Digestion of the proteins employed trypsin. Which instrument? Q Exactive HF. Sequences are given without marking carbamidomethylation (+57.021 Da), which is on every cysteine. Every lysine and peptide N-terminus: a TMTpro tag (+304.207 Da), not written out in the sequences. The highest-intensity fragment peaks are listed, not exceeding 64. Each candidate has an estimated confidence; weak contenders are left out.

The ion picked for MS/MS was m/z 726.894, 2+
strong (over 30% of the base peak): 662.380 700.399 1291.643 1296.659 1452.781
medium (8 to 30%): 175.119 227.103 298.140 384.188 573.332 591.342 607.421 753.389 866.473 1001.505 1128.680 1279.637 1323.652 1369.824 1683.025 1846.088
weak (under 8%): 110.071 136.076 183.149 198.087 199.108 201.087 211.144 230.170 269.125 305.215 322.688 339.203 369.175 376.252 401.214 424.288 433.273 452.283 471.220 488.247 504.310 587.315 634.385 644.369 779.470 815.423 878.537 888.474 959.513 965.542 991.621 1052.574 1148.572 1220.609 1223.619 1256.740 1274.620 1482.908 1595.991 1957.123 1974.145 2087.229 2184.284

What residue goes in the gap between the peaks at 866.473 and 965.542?
The step is 99.069; valine (V) has residue mass 99.068 and matches it.

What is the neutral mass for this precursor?
Applying (m/z − 1.00728) × 2 yields 1451.773 Da.

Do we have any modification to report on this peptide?
No, none.

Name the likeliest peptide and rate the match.
#1 FWDLVSPER 0.99

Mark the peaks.
175.119 [y1], 305.215 [cleaved tag], 384.188 [y3-NH3], 401.214 [y3], 424.288 [a1], 452.283 [b1], 471.220 [y4-NH3], 488.247 [y4], 587.315 [y5], 700.399 [y6], 753.389 [b3], 815.423 [y7], 866.473 [b4], 965.542 [b5], 1001.505 [y8], 1052.574 [b6], 1452.781 [precursor]

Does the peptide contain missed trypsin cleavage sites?
No, none.

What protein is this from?
Phosphoinositide 3-kinase regulatory subunit 4 (Pik3r4, P0C0R5), residues 1267 to 1275.

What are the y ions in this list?
y1, y3, y4, y5, y6, y7 and y8.